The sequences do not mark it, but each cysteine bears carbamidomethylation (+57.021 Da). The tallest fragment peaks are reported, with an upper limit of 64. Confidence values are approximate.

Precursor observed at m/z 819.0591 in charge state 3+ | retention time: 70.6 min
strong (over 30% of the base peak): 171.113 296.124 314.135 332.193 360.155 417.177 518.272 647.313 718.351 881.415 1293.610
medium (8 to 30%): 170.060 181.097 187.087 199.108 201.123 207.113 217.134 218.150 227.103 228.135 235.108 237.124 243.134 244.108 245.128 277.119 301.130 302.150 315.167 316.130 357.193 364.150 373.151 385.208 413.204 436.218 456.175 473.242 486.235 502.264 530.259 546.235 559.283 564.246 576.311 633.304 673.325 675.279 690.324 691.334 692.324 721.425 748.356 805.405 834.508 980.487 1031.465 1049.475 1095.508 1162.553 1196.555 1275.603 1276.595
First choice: LGWEFGPFDIPTDVYAEWNAK
Conf.: confident, 99%
Modifications: none
Monoisotopic mass: 2454.1532 Da
Precursor error: +0.9 ppm
Matched intensity: 78%
Backbone bonds with an ion: 16 of 20
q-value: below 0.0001
Observed mass: 2454.155 Da
Stretches of unproven order: L1-G2, P7-D9, A20-K21
Fragment ions:
314.135 int. PTD
881.415 y7
718.351 y6
647.313 y5
417.177 int. GPFD
360.155 int. PFD
518.272 y4
1293.610 y11
296.124 int. PTD-18
171.113 b2
332.193 y3
218.150 y2
486.235 b4
1095.508 y9
1049.475 b9
235.108 int. YA
413.204 int. PTDV
980.487 y8
1162.553 b10
244.108 int. GW
199.108 int. PT
1196.555 y10
315.167 y3-17
633.304 b5
316.130 int. WE
217.134 int. PF-28
364.150 int. YAE
357.193 b3
1276.595 y11-17
1275.603 y11-18
373.151 int. GWE
207.113 int. YA-28
201.123 y2-17
245.128 int. PF
302.150 int. FGP
301.130 int. WN
181.097 int. PT-18
690.324 b6
473.242 int. PFDI
1031.465 b9-18
277.119 int. EF

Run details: Organism of origin: Aliivibrio salmonicida LFI1238. Sample conditions: strain: LFI1238; medium: minimal medium with 1% beta-chitin as sole carbon source; time: mid-exponential phase. Proteins were proteolysed with trypsin. The peptide ions were fragmented by HCD; the mass spectrometer was Q Exactive.